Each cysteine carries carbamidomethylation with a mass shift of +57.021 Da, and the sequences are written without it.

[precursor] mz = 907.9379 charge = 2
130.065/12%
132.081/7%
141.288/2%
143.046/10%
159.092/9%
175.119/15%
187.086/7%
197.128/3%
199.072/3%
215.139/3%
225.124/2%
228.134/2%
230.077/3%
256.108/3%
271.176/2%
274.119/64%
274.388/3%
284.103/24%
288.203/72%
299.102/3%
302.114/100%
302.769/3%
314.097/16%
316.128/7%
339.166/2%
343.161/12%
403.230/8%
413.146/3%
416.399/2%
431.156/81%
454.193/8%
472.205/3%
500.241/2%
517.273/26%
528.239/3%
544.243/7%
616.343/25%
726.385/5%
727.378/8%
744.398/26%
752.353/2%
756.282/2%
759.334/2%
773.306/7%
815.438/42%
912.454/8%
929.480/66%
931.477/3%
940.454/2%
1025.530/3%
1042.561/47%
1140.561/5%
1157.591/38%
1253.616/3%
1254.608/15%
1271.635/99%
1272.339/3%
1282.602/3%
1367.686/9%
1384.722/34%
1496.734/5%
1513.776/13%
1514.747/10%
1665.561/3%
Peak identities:
* 159.09 = Imm-W
* 175.12 = y1
* 228.13 = internal IN
* 230.08 = internal ND
* 271.18 = y2-NH3
* 274.12 = a2
* 284.10 = b2-H2O
* 288.20 = y2
* 302.11 = b2
* 316.13 = internal WE
* 343.16 = internal IND
* 403.23 = y3
* 413.15 = b3-H2O
* 431.16 = b3
* 472.21 = internal EIND
* 500.24 = y4-NH3
* 517.27 = y4
* 544.24 = b4
* 616.34 = y5
* 726.39 = y6-H2O
* 727.38 = y6-NH3
* 744.40 = y6
* 756.28 = b6-NH3
* 773.31 = b6
* 815.44 = y7
* 912.45 = y8-NH3
* 929.48 = y8
* 1025.53 = y9-NH3
* 1042.56 = y9
* 1140.56 = y10-NH3
* 1157.59 = y10
* 1253.62 = y11-H2O
* 1254.61 = y11-NH3
* 1271.64 = y11
* 1367.69 = y12-NH3
* 1384.72 = y12
* 1496.73 = y13-NH3
Rank 1: DWEINDLNAQVNDLR
How sure: 99%
Close rivals: -
Modified residues: none
Theoretical neutral mass: 1813.8595 Da
Mass error: +1.0 ppm
Explained intensity: 87%
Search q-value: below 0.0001
Protein match: Troponin I (wupA, P36188)
Position in protein: 182-196
Taxon: Drosophila melanogaster
Residues whose order the peaks leave open: D1-W2

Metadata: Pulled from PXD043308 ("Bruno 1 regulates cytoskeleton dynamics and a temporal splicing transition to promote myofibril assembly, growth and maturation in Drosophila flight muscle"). The sample comes from Drosophila melanogaster. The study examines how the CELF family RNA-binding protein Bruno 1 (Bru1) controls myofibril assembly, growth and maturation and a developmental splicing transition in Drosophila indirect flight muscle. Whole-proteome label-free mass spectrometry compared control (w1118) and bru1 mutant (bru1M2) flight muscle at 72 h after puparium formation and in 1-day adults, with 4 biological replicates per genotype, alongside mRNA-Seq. The peptides result from digestion with trypsin. Fragmentation by HCD; spectra measured on Q Exactive HF.